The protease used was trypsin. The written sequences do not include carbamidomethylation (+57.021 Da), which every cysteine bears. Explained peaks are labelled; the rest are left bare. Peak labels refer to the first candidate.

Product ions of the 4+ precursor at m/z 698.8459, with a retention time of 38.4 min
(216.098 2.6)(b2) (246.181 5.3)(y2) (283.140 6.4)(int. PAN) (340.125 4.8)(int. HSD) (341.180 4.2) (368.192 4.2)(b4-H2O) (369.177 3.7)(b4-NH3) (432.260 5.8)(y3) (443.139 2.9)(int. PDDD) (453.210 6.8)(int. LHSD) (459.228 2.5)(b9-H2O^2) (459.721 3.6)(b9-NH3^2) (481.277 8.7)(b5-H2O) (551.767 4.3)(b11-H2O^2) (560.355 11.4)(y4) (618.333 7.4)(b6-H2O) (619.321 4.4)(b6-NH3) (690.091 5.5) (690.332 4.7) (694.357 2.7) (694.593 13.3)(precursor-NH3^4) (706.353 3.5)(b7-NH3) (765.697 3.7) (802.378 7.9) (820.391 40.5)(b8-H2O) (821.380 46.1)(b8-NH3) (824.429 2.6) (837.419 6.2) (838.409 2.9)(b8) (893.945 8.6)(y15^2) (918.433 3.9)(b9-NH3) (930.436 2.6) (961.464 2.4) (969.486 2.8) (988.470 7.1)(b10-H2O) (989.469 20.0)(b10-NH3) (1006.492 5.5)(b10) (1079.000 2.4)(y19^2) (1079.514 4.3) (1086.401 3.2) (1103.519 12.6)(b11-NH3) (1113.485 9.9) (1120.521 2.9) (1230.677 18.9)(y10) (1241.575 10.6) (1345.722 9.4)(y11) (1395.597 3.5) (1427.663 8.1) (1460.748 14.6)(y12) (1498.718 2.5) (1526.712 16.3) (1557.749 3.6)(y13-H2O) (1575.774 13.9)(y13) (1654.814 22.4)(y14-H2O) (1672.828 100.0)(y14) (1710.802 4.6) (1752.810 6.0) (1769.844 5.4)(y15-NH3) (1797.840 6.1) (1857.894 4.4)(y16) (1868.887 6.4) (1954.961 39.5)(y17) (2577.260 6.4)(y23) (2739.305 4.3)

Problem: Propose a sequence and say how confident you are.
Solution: QSAVLHSDPANPDDDGRTQLDKWVK
Confidence in the match: secure
Other possibilities: none

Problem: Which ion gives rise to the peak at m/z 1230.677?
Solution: For m/z 1230.677, the assignment is y10: the last 10 residues (GRTQLDKWVK), charge 1+.